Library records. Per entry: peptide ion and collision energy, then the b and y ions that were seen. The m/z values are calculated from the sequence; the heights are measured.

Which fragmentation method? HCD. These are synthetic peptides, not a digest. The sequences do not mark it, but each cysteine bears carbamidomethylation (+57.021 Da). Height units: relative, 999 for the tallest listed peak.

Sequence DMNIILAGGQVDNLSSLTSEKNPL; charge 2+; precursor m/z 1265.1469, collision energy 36
229.15 282 y2
247.07 186 b2
343.20 80 y3
361.12 999 b3
471.29 92 y4
474.20 778 b4
587.29 283 b5
600.34 25 y5
687.37 85 y6
700.37 116 b6
771.41 86 b7
788.41 85 y7
828.43 28 b8
885.45 20 b9
901.50 37 y8
988.53 38 y9
1075.56 59 y10
1417.72 24 y13

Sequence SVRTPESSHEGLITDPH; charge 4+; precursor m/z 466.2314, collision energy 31
156.08 433 y1
172.11 6 b3 2+
187.11 32 b2
222.63 15 b4 2+
253.13 999 y2
271.16 40 b5 2+
291.65 16 y5 2+
335.68 27 b6 2+
343.21 39 b3
368.16 51 y3
370.84 7 b10 3+
379.20 4 b7 2+
389.85 14 b11 3+
398.19 11 y11 3+
444.26 86 b4
469.20 238 y4
491.24 119 b9 2+
498.92 8 b14 3+
537.27 6 b15 3+
553.27 20 y10 2+
555.76 172 b10 2+
559.27 23 y15 3+
582.29 57 y5
584.27 885 b11 2+
596.78 23 y11 2+
640.82 417 b12 2+
661.30 7 y12 2+
670.35 26 b6
697.36 31 b13 2+
752.39 22 y7
757.38 16 b7
844.42 45 b8
881.44 8 y8
981.47 11 b9
1167.54 7 b11

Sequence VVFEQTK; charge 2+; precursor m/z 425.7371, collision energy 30
147.11 21 y1
199.14 200 b2
248.16 92 y2
326.67 26 y5 2+
346.21 3 b3
376.22 105 y3
505.26 118 y4
652.33 999 y5
751.40 199 y6

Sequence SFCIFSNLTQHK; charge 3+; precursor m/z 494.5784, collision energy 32
147.11 111 y1
235.11 372 b2
257.14 23 y4 2+
284.17 421 y2
313.68 26 y5 2+
370.71 39 y6 2+
395.14 207 b3
412.23 100 y3
414.22 152 y7 2+
487.76 322 y8 2+
508.22 64 b4
513.28 548 y4
544.30 188 y9 2+
624.31 278 y10 2+
626.36 191 y5
655.29 10 b5
740.40 256 y6
827.44 690 y7
974.51 999 y8
1087.59 42 y9

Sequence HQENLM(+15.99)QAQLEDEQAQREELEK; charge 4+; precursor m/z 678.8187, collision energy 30
147.11 286 y1
266.12 121 b2
276.16 121 y2
311.65 151 b5 2+
385.17 600 b6 2+
389.24 102 y3
395.17 49 b3
449.20 186 b7 2+
484.72 319 b8 2+
501.76 50 y8 2+
509.21 394 b4
518.28 47 y4
565.79 275 y9 2+
605.29 81 b10 2+
622.29 999 b5
630.31 223 y10 2+
647.32 75 y5
687.83 288 y11 2+
752.35 575 y12 2+
769.33 394 b6
808.89 866 y13 2+
872.92 771 y14 2+
897.39 212 b7
908.44 595 y15 2+
931.48 73 y7
968.43 111 b8
972.47 193 y16 2+
1130.58 74 y9